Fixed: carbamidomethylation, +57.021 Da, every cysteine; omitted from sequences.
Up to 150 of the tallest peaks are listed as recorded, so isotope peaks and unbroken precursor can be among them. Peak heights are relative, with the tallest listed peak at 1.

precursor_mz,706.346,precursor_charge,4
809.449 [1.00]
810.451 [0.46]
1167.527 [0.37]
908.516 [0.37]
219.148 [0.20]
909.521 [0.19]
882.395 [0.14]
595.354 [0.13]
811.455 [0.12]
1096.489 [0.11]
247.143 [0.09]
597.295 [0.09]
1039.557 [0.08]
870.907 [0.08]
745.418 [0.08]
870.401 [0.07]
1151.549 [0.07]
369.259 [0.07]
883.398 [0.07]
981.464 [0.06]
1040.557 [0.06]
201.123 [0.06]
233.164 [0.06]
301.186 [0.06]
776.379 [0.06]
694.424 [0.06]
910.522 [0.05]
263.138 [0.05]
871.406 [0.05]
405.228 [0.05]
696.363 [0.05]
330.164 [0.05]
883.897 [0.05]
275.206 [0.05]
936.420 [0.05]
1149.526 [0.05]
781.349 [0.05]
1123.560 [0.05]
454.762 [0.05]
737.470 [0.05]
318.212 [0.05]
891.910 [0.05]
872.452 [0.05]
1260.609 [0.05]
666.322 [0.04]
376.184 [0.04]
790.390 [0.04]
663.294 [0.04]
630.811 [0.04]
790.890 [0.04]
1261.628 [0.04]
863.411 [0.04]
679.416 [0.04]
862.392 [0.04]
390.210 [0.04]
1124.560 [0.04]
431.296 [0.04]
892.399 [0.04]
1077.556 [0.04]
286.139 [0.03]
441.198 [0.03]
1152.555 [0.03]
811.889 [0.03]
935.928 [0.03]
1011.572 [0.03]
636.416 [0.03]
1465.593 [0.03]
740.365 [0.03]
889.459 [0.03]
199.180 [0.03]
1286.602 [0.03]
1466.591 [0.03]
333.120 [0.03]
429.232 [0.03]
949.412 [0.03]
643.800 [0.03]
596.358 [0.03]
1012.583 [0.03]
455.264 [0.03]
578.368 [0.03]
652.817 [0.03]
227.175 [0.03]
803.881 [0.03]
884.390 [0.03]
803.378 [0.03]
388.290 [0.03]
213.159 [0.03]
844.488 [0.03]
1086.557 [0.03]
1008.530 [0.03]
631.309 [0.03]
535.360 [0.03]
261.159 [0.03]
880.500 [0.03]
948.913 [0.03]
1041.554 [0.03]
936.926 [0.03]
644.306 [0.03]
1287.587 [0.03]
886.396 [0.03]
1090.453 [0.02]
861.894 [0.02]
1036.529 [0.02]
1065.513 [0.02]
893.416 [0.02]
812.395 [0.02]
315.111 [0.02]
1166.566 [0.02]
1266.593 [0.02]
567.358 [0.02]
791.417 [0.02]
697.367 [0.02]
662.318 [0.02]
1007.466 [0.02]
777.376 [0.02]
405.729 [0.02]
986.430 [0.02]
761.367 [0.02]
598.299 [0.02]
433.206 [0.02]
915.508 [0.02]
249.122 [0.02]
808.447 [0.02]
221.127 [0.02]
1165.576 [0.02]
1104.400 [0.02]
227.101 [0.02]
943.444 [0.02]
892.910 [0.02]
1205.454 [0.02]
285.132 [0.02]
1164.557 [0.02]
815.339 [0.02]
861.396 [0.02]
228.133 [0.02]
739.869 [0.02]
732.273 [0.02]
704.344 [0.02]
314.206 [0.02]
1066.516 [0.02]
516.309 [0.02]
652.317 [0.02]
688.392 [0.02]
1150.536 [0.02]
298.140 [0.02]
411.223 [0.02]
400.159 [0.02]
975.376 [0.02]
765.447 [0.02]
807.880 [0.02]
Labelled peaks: no assignments
Best match: no reliable match

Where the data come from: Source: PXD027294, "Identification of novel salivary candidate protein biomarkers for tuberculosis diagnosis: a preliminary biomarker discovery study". organism=Homo sapiens. Peptides were generated by digestion with trypsin. Precursors were fragmented using HCD; instrument: Q Exactive.